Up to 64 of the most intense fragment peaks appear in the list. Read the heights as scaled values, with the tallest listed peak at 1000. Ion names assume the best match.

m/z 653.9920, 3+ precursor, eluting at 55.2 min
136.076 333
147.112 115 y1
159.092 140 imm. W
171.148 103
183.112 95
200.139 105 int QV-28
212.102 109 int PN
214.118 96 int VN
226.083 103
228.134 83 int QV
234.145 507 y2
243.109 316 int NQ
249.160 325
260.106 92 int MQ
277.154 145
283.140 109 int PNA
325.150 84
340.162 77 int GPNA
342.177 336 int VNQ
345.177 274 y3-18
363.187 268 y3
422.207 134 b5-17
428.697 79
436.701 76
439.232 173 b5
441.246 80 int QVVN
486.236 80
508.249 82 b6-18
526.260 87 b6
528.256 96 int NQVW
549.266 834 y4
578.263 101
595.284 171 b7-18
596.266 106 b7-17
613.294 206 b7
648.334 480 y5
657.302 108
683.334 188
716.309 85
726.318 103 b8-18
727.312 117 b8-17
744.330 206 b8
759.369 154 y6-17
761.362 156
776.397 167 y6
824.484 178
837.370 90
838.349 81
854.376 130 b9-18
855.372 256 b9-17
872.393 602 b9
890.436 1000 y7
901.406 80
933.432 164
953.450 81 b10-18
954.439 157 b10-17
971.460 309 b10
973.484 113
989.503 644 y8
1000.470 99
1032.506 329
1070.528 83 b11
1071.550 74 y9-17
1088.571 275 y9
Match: VGPNASSMQVVNQVWESK
How sure: high
Modified residues: none
Formula: C84H134N24O28S
Calculated monoisotopic mass: 1958.9520 Da
Intensity explained: 75%
Backbone bonds with an ion: 13 of 17
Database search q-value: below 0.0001
Measured neutral mass: 1958.954 Da

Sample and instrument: The sample derives from Maribacter sp. MAR_2009_72. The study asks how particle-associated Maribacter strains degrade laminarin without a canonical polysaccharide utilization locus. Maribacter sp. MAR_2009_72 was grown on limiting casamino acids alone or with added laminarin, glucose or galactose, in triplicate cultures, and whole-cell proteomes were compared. The proteins were cleaved with trypsin. Acquisition details: instrument Q Exactive HF, fragmentation HCD.